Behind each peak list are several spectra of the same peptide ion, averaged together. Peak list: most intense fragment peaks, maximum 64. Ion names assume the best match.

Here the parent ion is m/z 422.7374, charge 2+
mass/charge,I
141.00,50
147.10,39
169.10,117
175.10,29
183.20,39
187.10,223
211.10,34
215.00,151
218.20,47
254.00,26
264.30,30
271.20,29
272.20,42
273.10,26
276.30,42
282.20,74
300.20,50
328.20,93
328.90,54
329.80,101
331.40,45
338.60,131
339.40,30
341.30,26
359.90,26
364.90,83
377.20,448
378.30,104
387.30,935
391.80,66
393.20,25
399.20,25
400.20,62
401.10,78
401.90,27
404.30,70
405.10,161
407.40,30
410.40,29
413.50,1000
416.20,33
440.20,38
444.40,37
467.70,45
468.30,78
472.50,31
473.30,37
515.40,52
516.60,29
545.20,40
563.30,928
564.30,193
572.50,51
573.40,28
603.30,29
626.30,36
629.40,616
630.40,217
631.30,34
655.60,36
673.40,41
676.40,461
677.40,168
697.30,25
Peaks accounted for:
- y1 +R, 175.10
- y2 +T, 276.30
- y3 +T, 377.20
- y4 +W, 563.30
- y5 +I, 676.40
- y5^2+, 338.60
- y6^2+ +P, 387.30
- b2 +AP, 169.10
- b3 +I, 282.20
- b4 +W, 468.30
- y5-H2O^2+, 329.80
- parent-H2O^2+, 413.50
- y3 isotope, 378.30
- y4 isotope, 564.30
- y5 isotope, 677.40
Call: APIWTTR
Confidence in the match: near certain, 99%
Chemical formula: C39H61N11O10; Intensity explained: 60%; Bonds covered: 6 of 6; Protein match: Mitochondrial escape protein 2 (yme2, O94689); Protein's organism: Schizosaccharomyces pombe

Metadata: This sample is of Schizosaccharomyces pombe origin. The technique used to fragment the peptides was CID. Fragments were measured at unit resolution, so match them within 0.5 m/z.